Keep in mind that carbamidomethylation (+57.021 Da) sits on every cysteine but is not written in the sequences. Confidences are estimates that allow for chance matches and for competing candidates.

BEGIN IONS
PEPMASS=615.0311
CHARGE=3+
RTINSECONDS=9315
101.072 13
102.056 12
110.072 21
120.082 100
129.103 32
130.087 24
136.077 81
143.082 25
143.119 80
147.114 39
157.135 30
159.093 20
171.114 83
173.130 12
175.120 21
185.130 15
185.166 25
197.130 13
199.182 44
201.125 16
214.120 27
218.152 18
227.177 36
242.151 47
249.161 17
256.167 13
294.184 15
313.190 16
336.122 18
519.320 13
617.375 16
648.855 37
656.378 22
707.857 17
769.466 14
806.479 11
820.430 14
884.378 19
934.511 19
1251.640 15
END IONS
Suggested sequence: ILLLENVNQTAINIFK 0.90
Mass error: +5.4 ppm; Matched intensity: 31%
Peak assignments: 101.072 -> Imm-Q | 102.056 -> Imm-E | 120.082 -> Imm-F | 129.103 -> y1-H2O | 130.087 -> y1-NH3 | 147.114 -> y1 | 199.182 -> a2 | 227.177 -> b2 | 294.184 -> y2 | 617.375 -> y5-NH3 | 806.479 -> y7

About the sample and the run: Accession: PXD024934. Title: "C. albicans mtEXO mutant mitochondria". Species of origin: Candida albicans. Recorded for this sample: material: isolated mitochondria; extract: FASP trypsin digest. The proteins had been digested by trypsin. The instrument in this experiment was LTQ Orbitrap Elite; ions were fragmented by HCD.